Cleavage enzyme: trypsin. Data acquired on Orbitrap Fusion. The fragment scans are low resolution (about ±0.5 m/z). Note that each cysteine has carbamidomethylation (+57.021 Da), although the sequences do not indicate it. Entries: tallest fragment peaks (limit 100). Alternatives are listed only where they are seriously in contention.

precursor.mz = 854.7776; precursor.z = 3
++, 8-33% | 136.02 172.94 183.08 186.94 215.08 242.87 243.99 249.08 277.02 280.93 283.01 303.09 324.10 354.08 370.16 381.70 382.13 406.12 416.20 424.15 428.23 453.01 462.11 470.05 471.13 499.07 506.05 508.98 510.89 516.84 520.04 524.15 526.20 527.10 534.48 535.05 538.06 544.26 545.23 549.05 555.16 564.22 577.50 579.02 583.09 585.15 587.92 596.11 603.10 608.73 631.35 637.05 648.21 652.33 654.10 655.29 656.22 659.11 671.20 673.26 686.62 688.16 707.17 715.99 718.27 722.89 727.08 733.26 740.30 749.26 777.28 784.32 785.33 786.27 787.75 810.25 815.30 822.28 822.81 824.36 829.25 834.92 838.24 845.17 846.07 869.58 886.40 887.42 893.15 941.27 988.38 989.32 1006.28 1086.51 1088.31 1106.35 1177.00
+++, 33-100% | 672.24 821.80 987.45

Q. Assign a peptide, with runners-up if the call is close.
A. YLEELNEDVEELVTTLQQLGVK (prob. 99%)

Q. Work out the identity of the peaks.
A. y3 = 303.09; y4 = 416.20; y5 = 544.26; y6 = 672.24; y7 = 785.33; y8 = 886.40; y9 = 987.45; y10 = 1086.51; b2 = 277.02; b3 = 406.12; b4 = 535.05; b5 = 648.21; b8 = 1006.28; y5-H2O = 526.20; y6-NH3 = 655.29; b9-NH3 = 1088.31; a2 = 249.08; y6-NH3 13C = 656.22; y6 13C = 673.26; y8 13C = 887.42; y9 13C = 988.38

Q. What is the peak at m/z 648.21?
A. Peak at m/z 648.21, assigned b5: the first 5 residues (YLEEL), charge 1+.

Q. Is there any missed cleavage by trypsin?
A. Missed cleavages: none.

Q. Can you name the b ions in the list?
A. b2, b3, b4, b5 and b8.